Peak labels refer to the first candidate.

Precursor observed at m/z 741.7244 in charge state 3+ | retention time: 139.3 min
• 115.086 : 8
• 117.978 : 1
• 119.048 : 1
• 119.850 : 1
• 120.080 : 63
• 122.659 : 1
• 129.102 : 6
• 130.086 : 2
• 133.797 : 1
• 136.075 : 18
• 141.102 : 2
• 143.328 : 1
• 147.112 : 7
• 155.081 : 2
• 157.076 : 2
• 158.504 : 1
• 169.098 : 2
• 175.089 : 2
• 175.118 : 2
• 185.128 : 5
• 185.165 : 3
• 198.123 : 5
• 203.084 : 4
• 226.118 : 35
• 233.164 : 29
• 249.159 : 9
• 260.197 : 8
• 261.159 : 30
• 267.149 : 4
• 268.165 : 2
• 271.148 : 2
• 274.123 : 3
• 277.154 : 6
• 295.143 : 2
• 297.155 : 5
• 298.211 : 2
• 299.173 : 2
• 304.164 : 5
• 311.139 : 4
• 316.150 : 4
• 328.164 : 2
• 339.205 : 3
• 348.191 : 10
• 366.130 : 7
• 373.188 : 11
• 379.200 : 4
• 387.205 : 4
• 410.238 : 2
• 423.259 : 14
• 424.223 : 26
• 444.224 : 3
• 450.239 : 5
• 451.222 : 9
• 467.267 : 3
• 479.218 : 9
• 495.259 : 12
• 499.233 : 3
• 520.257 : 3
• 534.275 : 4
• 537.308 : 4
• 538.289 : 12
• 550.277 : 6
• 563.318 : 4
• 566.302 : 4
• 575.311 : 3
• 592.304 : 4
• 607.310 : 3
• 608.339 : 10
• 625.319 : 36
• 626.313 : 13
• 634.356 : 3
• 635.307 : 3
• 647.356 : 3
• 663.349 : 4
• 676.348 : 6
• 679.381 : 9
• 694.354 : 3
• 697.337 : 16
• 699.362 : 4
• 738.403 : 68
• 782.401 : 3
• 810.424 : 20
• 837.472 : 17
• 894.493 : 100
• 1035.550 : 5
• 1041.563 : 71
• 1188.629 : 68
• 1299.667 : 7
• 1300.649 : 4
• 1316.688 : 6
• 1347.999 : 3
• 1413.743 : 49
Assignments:
y8 894.493
y9 1041.563
y10 1188.629
y6 738.403
immonium F 120.080
y12 1413.743
y5 625.319
int. PQ 226.118
b2 261.159
a2 233.164
b3 424.223
b7 810.424
immonium Y 136.075
y7 837.472
y3 423.259
int. FYLA 495.259
y4 538.289
int. PQF 373.188
int. YLA 348.191
b5 608.339
int. YL-CO 249.159
y2 260.197
y11-NH3 1299.667
int. SDY 366.130
y1 147.112
y1-H2O 129.102
int. PQFFGV 676.348
y11 1316.688
int. YL 277.154
int. PQ-CO 198.123
int. APQ 297.155
int. FGV 304.164
int. LA 185.128
int. FY 311.139
int. AM 203.084
int. FF-CO 267.149
int. ISD 316.150
b4 537.308
int. LAMA 387.205
y5-H2O 607.310
int. PQFF 520.257
int. AMA 274.123
int. APQF 444.224
y1-NH3 130.086
y7-H2O²⁺ 410.238
int. FF 295.143
int. AP-CO 141.102
int. AP 169.098
int. AM-CO 175.089
Hits: {"LFYLAMAPQFFGVISDYLK": "98%"}
PTMs: none | Backbone bonds with an ion: 16 of 18

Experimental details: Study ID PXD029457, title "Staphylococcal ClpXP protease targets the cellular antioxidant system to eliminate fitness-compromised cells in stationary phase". Sampled organism(s): Staphylococcus aureus. Proteolysis was carried out with trypsin. Spectra from Orbitrap Fusion Lumos.